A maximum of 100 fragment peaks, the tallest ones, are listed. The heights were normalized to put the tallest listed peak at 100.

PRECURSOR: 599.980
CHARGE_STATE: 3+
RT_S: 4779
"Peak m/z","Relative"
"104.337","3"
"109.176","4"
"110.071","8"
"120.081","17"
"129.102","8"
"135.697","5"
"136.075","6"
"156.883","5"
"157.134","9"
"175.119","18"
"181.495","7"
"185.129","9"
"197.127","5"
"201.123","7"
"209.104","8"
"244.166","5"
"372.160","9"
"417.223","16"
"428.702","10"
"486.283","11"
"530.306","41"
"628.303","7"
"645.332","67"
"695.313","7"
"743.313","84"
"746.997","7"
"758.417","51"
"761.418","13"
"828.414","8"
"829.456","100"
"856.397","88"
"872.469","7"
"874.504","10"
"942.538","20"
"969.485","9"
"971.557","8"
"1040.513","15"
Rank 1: AHFDTGNLLALDLQNR, probability 99%
PTMs: none
Monoisotopic mass: 1796.9169 Da
Cleavages seen: 9 of 15
Ion assignments:
  175.119 y1
  417.223 y3
  530.306 y4
  645.332 y5
  758.417 y6
  829.456 y7
  942.538 y8
  209.104 b2
  743.313 b7
  372.160 b7++
  856.397 b8
  428.702 b8++
  969.485 b9
  1040.513 b10
  628.303 y5-NH3
  157.134 int LA-CO
  185.129 int LA
  110.071 imm(H)
  120.081 imm(F)

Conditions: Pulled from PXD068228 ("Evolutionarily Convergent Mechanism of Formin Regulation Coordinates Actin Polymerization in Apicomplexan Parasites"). Sample: Toxoplasma gondii ME49. The sample: strain: ME49; extract: in-gel tryptic digest. The digesting enzyme was trypsin. Acquisition instrument: Orbitrap Eclipse.